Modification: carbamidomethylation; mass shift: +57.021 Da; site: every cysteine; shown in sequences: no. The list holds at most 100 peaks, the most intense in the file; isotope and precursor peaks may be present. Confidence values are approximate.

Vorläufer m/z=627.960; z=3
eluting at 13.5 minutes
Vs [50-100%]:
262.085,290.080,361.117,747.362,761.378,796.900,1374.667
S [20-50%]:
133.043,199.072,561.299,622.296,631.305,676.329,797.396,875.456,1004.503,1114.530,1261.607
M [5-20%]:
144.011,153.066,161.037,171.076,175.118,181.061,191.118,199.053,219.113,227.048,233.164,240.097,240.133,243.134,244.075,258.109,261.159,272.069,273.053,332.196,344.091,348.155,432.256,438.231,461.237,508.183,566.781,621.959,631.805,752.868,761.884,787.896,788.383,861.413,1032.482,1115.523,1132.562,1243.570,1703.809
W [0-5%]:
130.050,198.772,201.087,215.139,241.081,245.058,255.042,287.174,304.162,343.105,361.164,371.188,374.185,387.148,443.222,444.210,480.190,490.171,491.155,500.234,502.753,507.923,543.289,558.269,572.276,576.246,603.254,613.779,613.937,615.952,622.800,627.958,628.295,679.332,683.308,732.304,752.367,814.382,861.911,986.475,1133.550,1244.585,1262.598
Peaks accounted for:
- y(1), 175.118
- y(2), 304.162
- y(3), 432.256
- y(4), 561.299
- y(5), 676.329
- y(6), 747.362
- y(6)^2+, 374.185
- y(7), 875.456
- y(7)^2+, 438.231
- y(8), 1004.503
- y(8)^2+, 502.753
- y(9), 1132.562
- y(9)^2+, 566.781
- y(10), 1261.607
- y(10)^2+, 631.305
- y(11), 1374.667
- y(12)^2+, 761.378
- y(12)^3+, 507.923
- y(13)^2+, 796.900
- y(14)^2+, 861.413
- b(2), 290.080
- b(3), 361.117
- b(4), 508.183
- y(4)-H2O, 543.289
- y(8)-H2O, 986.475
- y(9)-NH3^2+, 558.269
- y(10)-H2O^2+, 622.296
- y(11)-NH3^2+, 679.332
- y(12)-H2O^2+, 752.367
- y(12)-NH3^2+, 752.868
- y(13)-H2O^2+, 787.896
- y(13)-NH3^2+, 788.383
- y(14)-H2O, 1703.809
- b(2)-H2O, 272.069
- b(3)-H2O, 343.105
- b(4)-H2O, 490.171
- b(5)-H2O, 603.254
- b(6)-H2O, 732.304
- a(1), 133.043
- a(2), 262.085
- a(4), 480.190
- precursor-H2O^3+, 621.959
- precursor^3+, 627.958
- int AF-CO, 191.118
- int EA, 201.087
- int IE-CO, 215.139
- int AF, 219.113
- int FI-CO, 233.164
- int EQ-H2O, 240.097
- int IE, 243.134
- int EQ, 258.109
- int FI, 261.159
- int AFI, 332.196
- int EAF, 348.155
- int EQE, 387.148
- int EKAD, 444.210
- int EAFI, 461.237
- int IEQE, 500.234
- y(10)-H2O^2+ M+1, 622.800
- precursor^3+ M+1, 628.295
- y(10)^2+ M+1, 631.805
- y(12)^2+ M+1, 761.884
- y(13)^2+ M+1, 797.396
- y(14)^2+ M+1, 861.911
Peptide matches:
* CEAFIEQEKADEKER (99%)
PTMs: only the fixed ones
Theoretical neutral mass: 1880.8574 Da
Share of listed intensity explained: 84%
Bonds covered: 14 of 14
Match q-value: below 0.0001
Protein's organism: Sordaria macrospora
Observed mass: 1880.858 Da
Residues the ladder does not order: none

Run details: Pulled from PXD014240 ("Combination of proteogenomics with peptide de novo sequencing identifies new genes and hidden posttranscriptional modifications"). Source species: Sordaria macrospora. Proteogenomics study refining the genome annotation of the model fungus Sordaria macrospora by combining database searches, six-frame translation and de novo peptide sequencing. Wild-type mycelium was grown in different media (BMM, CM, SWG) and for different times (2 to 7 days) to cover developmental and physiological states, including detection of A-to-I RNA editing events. Recorded for this sample: strain: R19027 (wild type); genotype: wild type; genome: PRJNA391581; material: mycelium; time: 7 days; medium: BMM liquid medium; method: trypsin digestion, pH 8. Proteolytic enzyme: trypsin.